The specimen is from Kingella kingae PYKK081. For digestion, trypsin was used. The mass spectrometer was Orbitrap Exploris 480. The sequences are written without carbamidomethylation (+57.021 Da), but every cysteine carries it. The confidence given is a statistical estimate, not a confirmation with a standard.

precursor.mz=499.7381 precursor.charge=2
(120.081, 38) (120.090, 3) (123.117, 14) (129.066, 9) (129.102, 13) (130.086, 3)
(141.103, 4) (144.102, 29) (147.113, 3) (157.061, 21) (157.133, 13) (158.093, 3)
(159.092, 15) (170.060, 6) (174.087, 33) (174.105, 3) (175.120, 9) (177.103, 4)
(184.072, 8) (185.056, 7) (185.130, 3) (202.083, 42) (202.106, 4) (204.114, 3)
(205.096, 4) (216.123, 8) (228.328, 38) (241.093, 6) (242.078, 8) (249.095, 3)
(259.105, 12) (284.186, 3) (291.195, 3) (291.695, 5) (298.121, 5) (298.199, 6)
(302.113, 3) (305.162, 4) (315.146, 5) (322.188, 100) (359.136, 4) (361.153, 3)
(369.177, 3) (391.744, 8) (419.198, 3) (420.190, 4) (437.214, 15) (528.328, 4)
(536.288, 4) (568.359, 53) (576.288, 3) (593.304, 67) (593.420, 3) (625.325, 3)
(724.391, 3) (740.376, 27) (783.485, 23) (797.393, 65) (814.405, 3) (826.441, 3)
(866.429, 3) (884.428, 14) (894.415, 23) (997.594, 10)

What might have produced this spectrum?
NSGFGVDFR
Estimated confidence: secure, 99%

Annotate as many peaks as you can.
120.081 is imm(F), 158.093 is y1-17, 174.087 is a2, 175.120 is y1, 177.103 is GF-28 internal, 184.072 is b2-18, 185.056 is b2-17, 202.083 is b2, 205.096 is GF internal, 241.093 is b3-18, 242.078 is b3-17, 259.105 is b3, 305.162 is y2-17, 322.188 is y2, 420.190 is y3-17, 437.214 is y3, 536.288 is y4, 593.304 is y5, 740.376 is y6, 797.393 is y7, 866.429 is y8-18, 884.428 is y8

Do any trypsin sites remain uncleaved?
None.

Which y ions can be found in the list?
y1, y2, y3, y4, y5, y6, y7 and y8.

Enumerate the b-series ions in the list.
b2 and b3.

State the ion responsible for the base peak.
It is y2 at m/z 322.188: the last 2 residues (FR), charge 1+.